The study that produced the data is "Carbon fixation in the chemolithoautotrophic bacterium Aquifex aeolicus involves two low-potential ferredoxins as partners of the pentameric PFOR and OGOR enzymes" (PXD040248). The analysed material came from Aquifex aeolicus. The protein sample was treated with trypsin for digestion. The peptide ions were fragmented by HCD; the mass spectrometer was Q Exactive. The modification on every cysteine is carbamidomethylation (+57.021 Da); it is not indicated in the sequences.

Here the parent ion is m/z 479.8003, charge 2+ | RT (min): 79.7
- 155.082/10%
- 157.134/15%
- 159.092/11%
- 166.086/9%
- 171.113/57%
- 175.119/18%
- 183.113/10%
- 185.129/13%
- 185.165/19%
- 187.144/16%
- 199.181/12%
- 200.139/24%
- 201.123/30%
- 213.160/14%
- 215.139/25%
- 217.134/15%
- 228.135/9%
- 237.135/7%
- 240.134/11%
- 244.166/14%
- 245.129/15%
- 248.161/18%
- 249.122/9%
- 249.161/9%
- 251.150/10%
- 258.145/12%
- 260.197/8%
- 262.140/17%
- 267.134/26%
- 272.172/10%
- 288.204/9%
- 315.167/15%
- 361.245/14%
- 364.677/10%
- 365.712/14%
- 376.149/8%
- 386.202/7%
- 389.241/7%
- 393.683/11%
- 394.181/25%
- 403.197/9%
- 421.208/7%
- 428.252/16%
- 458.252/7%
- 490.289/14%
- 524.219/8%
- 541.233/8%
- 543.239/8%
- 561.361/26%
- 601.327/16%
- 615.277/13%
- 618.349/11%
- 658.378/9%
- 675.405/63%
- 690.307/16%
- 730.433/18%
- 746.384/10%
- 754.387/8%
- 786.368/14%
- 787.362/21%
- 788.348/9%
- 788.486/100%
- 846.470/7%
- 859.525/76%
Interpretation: VALNSLITK
Certainty: 99%
Molecular formula: C43H79N11O13; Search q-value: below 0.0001; Protein: PpiC domain-containing protein (aq_592, O66854); Protein's organism: Aquifex aeolicus; Measured neutral mass: 957.586 Da
Assigned peaks: 171.113 (b2), 248.161 (y2), 315.167 (int(LNS)), 361.245 (y3), 386.202 (int(ALNS)), 428.252 (int(LNSL)), 561.361 (y5), 658.378 (y6-NH3), 675.405 (y6), 788.486 (y7), 859.525 (y8)
Probably co-isolated: EKYPDLAQTLEK (3+), giving 258.145 (b2), 389.241 (y3), 421.208 (b3), 490.289 (y4), 618.349 (y5)